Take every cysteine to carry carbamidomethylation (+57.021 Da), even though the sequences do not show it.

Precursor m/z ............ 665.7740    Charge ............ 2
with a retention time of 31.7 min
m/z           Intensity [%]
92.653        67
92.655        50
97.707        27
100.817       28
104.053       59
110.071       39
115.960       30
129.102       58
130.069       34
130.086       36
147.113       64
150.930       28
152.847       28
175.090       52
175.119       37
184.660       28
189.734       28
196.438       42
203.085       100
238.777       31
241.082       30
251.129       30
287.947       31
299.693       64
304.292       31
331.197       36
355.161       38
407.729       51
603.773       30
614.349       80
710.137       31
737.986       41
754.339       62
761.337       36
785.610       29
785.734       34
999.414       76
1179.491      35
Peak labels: y1 +R = 175.119; y6 = 754.339; y9 +GGM = 999.414; b2 +MA = 203.085; a2 = 175.090; immonium M = 104.053
Peptide call: MAEGGMASEEYR
ID confidence: very likely, 90%
Mods: none
Elemental formula: C53H83N15O21S2
Monoisotopic mass: 1329.5329 Da
Precursor mass error: +0.4 ppm
Matched intensity: 24%
Bonds covered: 4 of 11
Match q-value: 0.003
Protein match: ubiquitinyl hydrolase 1 (ATXN3, A0A671W4T9)
Taxon: Sparus aurata
Measured neutral mass: 1329.533 Da
Order taken from the database: M1-A2, G4-M6, A7-Y11

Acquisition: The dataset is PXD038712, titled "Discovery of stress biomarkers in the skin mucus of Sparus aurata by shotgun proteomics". This sample is of Sparus aurata origin. Proteins were cut into peptides with trypsin. Which instrument? Q Exactive.